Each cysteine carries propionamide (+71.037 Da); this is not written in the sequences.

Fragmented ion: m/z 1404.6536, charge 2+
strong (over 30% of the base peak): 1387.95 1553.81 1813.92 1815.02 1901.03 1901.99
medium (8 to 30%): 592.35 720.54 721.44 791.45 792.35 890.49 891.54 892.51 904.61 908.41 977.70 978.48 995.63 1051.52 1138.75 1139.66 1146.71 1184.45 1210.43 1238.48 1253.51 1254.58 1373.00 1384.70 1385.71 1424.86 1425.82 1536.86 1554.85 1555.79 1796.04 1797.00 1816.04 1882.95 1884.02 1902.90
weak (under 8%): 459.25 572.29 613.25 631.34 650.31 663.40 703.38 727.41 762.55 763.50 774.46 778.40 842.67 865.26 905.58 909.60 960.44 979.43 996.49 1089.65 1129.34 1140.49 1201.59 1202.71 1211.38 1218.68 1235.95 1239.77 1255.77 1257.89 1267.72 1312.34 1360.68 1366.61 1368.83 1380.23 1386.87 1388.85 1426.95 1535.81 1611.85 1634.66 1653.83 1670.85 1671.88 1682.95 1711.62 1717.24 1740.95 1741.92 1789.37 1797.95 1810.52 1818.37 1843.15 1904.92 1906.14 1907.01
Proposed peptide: EFIQLNYSPYEGNDSFLAGATENTK
Estimated confidence: 0.99
Theoretical neutral mass: 2807.2926 Da | Mass error: +0.0 ppm | Matched intensity: 71% | Cleavages seen: 14 of 24 | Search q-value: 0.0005 | Protein's organism: Clostridioides difficile | Order not fixed by the main ion series: E1-I3, Q4-L5, N6-Y7, P9-Y10, G12-N13, T21-K25
Ion assignments:
m/z 1815.02: y17+ isotope
m/z 1813.92: y17+
m/z 1901.03: y18+
m/z 1901.99: y18+ isotope
m/z 1553.81: y15+
m/z 891.54: b7-NH3+
m/z 1424.86: y14+
m/z 720.54: y7+
m/z 791.45: y8+
m/z 978.48: b8-NH3+
m/z 995.63: b8+
m/z 890.49: b7-H2O+
m/z 1138.75: y11+
m/z 1253.51: y12+
m/z 592.35: y5+
m/z 1884.02: y18-NH3+
m/z 1254.58: y12+ isotope
m/z 1210.43: y22++
m/z 904.61: y9+
m/z 1882.95: y18-H2O+
m/z 1796.04: y17-H2O+
m/z 721.44: y7+ isotope
m/z 1139.66: y11+ isotope
m/z 1555.79: b13+
m/z 1797.00: y17-H2O+ isotope
m/z 1051.52: y10+
m/z 977.70: b8-H2O+
m/z 908.41: b7+
m/z 892.51: b7-NH3+ isotope
m/z 1385.71: b11+ isotope
m/z 1384.70: b11+
m/z 1554.85: y15+ isotope
m/z 1536.86: y15-NH3+
m/z 979.43: b8-NH3+ isotope
m/z 1671.88: b14+ isotope
m/z 1670.85: b14+
m/z 905.58: y9+ isotope
m/z 1904.92: b16+
m/z 909.60: b7+ isotope
m/z 727.41: b6-H2O+
m/z 1535.81: y15-H2O+
m/z 1740.95: b15-NH3+
m/z 1653.83: b14-NH3+
m/z 631.34: b5+
m/z 774.46: y8-NH3+
m/z 1741.92: b15-NH3+ isotope
m/z 996.49: b8+ isotope
m/z 703.38: y7-NH3+
m/z 663.40: y6+
m/z 1089.65: y20++

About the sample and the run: The sample is from Clostridioides difficile 630. Conditions of this sample: strain: 630Δerm; material: cells; extract: cytosolic protein fraction; medium: brain heart infusion (BHI) complex medium; time: late exponential phase; internal standard: 15N-labelled cells grown on 15N-CDCM. The proteins underwent trypsin digestion. Fragmentation: CID; instrument: LTQ Orbitrap Velos. MS2 resolution: low (0.5 m/z tolerance).